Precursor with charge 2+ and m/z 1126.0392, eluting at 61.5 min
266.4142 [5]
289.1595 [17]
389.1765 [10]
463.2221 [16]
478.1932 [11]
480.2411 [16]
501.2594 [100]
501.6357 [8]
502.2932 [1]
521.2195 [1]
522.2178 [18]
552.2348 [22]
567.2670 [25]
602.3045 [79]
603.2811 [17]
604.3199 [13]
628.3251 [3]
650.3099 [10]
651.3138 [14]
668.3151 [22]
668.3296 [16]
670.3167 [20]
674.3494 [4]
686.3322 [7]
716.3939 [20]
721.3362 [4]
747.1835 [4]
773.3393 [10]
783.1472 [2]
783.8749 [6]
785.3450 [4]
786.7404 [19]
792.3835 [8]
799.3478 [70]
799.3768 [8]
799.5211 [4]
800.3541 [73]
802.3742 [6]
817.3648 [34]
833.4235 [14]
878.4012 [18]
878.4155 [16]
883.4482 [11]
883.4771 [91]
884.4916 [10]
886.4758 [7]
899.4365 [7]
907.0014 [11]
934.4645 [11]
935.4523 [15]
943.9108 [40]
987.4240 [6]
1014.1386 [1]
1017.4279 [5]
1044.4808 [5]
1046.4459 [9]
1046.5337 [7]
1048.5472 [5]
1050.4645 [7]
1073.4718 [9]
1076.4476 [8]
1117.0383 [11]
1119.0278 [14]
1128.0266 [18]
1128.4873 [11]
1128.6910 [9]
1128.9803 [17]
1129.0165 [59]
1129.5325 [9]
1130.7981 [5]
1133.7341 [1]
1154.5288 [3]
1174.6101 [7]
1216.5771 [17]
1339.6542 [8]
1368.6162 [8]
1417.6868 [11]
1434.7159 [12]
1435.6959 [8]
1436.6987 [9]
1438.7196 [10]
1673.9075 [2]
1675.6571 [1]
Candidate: [Glu->pyro-Glu]-ELATTSTMPYQYPALTPEQK (35%)
Precursor neutral mass: 2250.064 Da
Ion assignments: 501.26 y4, 883.48 y8, 602.30 y5, 817.36 b8, 567.27 b6-H2O, 552.23 internal PYQY, 480.24 b5-H2O, 668.33 b7-H2O, 1434.72 y12, 1417.69 y12-NH3, 1117.04 p-H2O^2+, 389.18 internal PYQ, 1368.62 b12, 799.38 b8-H2O, 1046.53 y9, 1174.61 y10, 686.33 b7

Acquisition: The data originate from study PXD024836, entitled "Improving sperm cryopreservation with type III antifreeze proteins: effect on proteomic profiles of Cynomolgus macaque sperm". Experimental condition: organism: Macaca fascicularis; material: sperm. Protein digestion was performed with trypsin. Measured on timsTOF Pro.